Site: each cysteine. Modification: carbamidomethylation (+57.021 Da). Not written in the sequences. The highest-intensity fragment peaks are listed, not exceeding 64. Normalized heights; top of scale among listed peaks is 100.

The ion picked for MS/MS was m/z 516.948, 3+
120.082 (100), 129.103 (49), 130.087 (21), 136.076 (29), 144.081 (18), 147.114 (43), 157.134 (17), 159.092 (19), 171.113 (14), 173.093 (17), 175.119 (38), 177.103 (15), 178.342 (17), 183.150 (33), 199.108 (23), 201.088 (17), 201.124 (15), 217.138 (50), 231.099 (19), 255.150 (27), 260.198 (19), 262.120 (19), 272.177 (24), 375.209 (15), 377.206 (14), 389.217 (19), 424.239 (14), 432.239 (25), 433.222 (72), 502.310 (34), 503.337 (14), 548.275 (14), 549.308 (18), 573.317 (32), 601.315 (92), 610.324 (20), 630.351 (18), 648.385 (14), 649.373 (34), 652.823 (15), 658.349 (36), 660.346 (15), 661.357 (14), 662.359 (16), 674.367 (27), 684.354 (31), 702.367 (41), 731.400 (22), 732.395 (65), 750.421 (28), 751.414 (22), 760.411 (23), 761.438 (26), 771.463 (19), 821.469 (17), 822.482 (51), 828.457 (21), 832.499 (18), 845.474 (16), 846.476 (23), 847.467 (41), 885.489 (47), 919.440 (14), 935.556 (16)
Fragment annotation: 147.114 (y1), 389.217 (y4), 502.310 (y5), 649.373 (y6), 750.421 (y7), 847.467 (y8), 424.239 (y8²⁺), 433.222 (b3), 601.315 (b5), 702.367 (b6), 129.103 (y1-H2O), 130.087 (y1-NH3), 144.081 (b2-NH3²⁺), 684.354 (b6-H2O), 573.317 (a5), 674.367 (a6), 120.082 (immonium F)
Rank 1: RFQ[Deamidated]PATPTFLNAGK
Confidence: 0.95
Calculated mass: 1547.8096 Da; Intensity explained: 40%; Backbone bonds with an ion: 8 of 13; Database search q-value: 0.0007; Observed mass: 1547.822 Da

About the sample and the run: The sample was digested using trypsin. Spectra were recorded on Orbitrap Fusion Lumos using HCD fragmentation.